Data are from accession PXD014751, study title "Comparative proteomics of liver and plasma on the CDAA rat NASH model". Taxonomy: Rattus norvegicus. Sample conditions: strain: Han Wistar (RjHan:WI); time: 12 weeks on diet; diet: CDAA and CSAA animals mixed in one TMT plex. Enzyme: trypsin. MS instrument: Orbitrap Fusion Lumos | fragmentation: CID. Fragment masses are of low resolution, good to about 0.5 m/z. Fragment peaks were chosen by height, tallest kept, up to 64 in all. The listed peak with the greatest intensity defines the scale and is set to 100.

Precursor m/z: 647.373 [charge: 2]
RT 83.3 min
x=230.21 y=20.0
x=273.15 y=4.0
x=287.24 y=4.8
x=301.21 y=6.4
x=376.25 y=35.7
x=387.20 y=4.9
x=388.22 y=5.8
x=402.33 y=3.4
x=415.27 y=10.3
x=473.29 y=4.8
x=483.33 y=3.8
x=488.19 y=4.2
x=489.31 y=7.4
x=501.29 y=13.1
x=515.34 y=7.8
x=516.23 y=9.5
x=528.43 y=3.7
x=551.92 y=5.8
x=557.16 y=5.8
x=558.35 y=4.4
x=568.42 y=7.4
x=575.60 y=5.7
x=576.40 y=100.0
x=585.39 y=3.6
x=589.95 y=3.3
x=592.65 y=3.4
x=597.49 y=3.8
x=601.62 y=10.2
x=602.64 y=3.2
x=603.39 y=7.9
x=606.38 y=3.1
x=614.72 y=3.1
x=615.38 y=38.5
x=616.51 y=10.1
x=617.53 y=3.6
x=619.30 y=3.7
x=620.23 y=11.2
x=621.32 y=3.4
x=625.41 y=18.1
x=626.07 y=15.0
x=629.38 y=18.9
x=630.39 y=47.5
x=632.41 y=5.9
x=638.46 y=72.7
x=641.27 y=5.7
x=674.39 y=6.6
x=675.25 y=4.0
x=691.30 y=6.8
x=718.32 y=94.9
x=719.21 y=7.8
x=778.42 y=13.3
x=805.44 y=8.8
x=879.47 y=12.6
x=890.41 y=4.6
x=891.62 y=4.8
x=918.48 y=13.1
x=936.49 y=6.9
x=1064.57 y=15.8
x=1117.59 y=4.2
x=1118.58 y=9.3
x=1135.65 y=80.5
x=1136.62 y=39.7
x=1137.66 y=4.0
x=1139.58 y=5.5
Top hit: [TMT6plex]-GQTSDSLK[TMT6plex]
Posterior probability: 99%
Modifications: a TMT 6/10/11-plex tag on the N-terminus and a TMT 6/10/11-plex tag on K8; Theoretical neutral mass: 1292.7342 Da; Backbone bonds with an ion: 7 of 7; Protein match: NADPH oxidase 2 (Cybb, A0A9K3Y6N7); Order taken from the database: none
Fragment annotation: 287.24 [b1]; 376.25 [y1]; 387.20 [a2]; 415.27 [b2]; 489.31 [y2]; 516.23 [b3]; 576.40 [y3]; 585.39 [b4-H2O]; 603.39 [b4]; 638.46 [precursor-H2O^2]; 674.39 [y4-NH3]; 718.32 [b5]; 719.21 [b5+i]; 778.42 [y5]; 805.44 [b6]; 879.47 [y6]; 918.48 [b7]